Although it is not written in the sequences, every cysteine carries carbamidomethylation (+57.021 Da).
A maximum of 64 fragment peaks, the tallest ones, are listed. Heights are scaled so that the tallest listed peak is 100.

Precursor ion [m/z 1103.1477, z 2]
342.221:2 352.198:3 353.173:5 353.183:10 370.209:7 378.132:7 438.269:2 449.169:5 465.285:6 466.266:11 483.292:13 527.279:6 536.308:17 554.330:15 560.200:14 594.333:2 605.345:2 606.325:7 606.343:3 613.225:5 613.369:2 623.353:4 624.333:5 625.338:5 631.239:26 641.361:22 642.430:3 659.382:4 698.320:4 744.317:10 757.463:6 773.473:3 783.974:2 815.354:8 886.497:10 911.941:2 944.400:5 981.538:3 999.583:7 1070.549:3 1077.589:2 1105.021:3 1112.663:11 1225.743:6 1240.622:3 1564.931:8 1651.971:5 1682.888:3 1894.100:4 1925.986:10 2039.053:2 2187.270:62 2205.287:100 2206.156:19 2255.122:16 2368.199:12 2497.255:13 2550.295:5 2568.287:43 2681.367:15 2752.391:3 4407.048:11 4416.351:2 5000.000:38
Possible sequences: {"QQIIASPEIIIIEDLQILR": "99%"}
PTMs: none
Molecular formula: C100H173N25O30
Precursor error: +1.3 ppm
Matched intensity: 38%
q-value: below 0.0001
Neutral mass: 2204.281 Da
Order not shown by the fragments: Q1-I3, P7-I9, L15-R19
Labelled peaks: 352.198 b3-H2O | 353.183 b3-NH3 | 370.209 b3 | 465.285 b4-H2O | 466.266 b4-NH3 | 483.292 b4 | 554.330 b5 | 613.369 a6 | 623.353 b6-H2O | 624.333 b6-NH3 | 641.361 b6 | 642.430 y5 | 757.463 y6 | 886.497 y7 | 999.583 y8 | 1112.663 y9 | 1225.743 y10 | 1564.931 y13 | 1651.971 y14 | 2205.287 p

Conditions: organism=Adineta vaga. The proteins had been digested by trypsin. Measured on timsTOF Pro.